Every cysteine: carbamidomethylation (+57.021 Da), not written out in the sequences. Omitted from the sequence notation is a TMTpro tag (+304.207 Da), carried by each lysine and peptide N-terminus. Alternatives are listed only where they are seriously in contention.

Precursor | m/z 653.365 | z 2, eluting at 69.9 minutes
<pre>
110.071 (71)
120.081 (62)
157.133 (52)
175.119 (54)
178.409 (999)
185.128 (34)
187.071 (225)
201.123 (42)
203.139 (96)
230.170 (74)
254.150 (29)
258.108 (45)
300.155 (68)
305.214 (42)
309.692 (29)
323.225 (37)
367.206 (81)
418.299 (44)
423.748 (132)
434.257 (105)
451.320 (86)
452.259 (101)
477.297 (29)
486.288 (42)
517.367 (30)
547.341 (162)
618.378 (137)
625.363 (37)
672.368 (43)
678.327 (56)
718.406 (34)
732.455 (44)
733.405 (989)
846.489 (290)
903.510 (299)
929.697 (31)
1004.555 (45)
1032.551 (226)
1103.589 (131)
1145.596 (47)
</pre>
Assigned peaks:
y2	203.139
b1	434.257
b2	547.341
b3	618.378
b4	733.405
b5	846.489
b6	903.510
b7	1032.551
b8	1103.589
y2-H2O	185.128
a7	1004.555
internal AD	187.071
internal GEA	258.108
internal IAD	300.155
intact tag	305.214
First choice: EIADLGEALA [0.99]
Modifications: only the fixed ones
Chemical formula: C51[13C]7H97N11[15N]2O20
Bond coverage: 8 of 9
Protein match: Alanine--tRNA ligase, cytoplasmic (AARS1, P49588)
Protein positions: 794-803
Organism: Homo sapiens
Observed mass: 1304.715 Da
Cleavage: one end was not made by the enzyme
Order not shown by the fragments: L9-A10

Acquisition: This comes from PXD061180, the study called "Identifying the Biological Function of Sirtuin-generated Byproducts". Source species: Homo sapiens. Sample conditions: strain: HCT116; material: cell lysate; extract: soluble fraction after 48-58 °C heat gradient; multiplexed treatments: water control, O-acetyl-ADP-ribose, ADP-ribose, nicotinamide, NAD, AMP (1 mM each). Enzyme used for proteolysis: trypsin. These are HCD spectra acquired on Orbitrap Fusion Lumos.